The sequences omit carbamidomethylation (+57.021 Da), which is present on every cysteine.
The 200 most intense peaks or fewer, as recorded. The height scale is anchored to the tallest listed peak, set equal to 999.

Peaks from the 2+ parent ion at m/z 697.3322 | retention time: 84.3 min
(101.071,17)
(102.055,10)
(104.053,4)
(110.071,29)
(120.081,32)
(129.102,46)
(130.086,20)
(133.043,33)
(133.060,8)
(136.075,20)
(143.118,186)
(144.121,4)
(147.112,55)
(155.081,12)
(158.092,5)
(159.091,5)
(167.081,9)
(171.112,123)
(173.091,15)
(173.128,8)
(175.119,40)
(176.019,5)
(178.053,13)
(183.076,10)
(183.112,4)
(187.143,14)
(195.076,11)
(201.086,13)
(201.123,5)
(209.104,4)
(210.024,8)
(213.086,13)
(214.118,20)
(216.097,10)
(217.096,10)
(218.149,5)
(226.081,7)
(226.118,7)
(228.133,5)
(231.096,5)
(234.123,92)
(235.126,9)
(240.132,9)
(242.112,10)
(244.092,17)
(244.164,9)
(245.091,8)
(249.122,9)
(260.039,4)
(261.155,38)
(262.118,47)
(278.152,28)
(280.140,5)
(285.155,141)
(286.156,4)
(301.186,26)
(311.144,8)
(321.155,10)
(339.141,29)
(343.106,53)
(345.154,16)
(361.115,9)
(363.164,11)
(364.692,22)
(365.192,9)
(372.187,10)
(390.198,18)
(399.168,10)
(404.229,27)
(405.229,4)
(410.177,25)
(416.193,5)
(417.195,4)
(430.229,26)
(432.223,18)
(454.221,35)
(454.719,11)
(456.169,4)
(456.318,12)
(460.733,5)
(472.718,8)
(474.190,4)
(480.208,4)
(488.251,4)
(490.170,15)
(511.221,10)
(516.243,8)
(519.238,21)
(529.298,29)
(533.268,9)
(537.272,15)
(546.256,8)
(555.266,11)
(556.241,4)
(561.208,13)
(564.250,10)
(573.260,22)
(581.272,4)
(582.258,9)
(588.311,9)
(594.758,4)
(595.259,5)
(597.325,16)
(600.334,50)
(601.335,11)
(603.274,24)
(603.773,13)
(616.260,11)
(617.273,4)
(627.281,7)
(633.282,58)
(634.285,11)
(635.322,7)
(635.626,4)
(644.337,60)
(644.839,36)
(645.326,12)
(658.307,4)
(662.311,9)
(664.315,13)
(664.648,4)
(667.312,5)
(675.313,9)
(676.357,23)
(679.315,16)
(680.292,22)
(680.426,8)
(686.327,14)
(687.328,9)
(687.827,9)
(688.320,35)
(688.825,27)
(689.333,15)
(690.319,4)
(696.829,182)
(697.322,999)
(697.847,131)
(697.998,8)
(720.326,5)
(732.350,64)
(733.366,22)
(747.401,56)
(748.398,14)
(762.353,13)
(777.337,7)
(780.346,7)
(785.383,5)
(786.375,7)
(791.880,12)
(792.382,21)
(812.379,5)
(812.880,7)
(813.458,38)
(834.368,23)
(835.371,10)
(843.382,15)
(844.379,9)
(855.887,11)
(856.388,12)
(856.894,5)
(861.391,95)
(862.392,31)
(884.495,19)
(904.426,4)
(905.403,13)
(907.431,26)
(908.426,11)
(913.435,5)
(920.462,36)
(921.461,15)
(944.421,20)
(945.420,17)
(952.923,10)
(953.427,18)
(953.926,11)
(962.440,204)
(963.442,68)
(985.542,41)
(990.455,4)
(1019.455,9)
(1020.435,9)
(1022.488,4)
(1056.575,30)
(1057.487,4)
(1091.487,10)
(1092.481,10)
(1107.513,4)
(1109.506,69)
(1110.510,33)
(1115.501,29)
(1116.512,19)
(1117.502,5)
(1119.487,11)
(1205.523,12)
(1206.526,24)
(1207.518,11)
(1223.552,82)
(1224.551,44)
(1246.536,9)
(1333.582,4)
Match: AVNFTEVNEENK
Reliability: 0.99
Backbone bonds with an ion: 10 of 11
Order not fixed by the main ion series: A1-V2
Peak assignments: 102.055 is imm(E), 120.081 is imm(F), 129.102 is y1-18, 130.086 is y1-17, 143.118 is a2, 144.121 is a2 iso1, 147.112 is y1, 171.112 is b2, 213.086 is int(TE-18), 214.118 is int(VN), 216.097 is int(NE-28), 226.081 is int(NE-18), 231.096 is int(TE), 234.123 is int(NF-28), 235.126 is int(NF-28) iso1, 244.092 is int(NE), 249.122 is int(FT), 261.155 is y2, 262.118 is int(NF), 285.155 is b3, 286.156 is b3 iso1, 345.154 is int(NFT-18), 363.164 is int(NFT), 372.187 is y3-18, 390.198 is y3, 404.229 is a4, 405.229 is a4 iso1, 432.223 is b4, 472.718 is y8-18^2, 516.243 is b5-17, 519.238 is y4, 533.268 is b5, 546.256 is y9-18^2, 603.274 is y10-18^2, 603.773 is y10-18^2 iso1, 616.260 is y5-17, 633.282 is y5, 634.285 is y5 iso1, 662.311 is b6, 688.320 is p-18^2, 688.825 is p-18^2 iso1, 732.350 is y6, 843.382 is y7-18, 844.379 is y7-18 iso1, 861.391 is y7, 862.392 is y7 iso1, 944.421 is y8-18, 945.420 is y8-18 iso1, 962.440 is y8, 963.442 is y8 iso1, 1091.487 is y9-18, 1092.481 is y9-17, 1109.506 is y9, 1110.510 is y9 iso1, 1115.501 is b10-18, 1116.512 is b10-18 iso1, 1206.526 is y10-17, 1223.552 is y10, 1224.551 is y10 iso1

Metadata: This one is from Homo sapiens. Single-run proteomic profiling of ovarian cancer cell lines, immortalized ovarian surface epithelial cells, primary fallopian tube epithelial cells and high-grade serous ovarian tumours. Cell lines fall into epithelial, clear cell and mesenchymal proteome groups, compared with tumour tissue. Experimental condition: material: cell line; strain: 59M. Proteolysis was carried out with trypsin. Peptides were fragmented with HCD.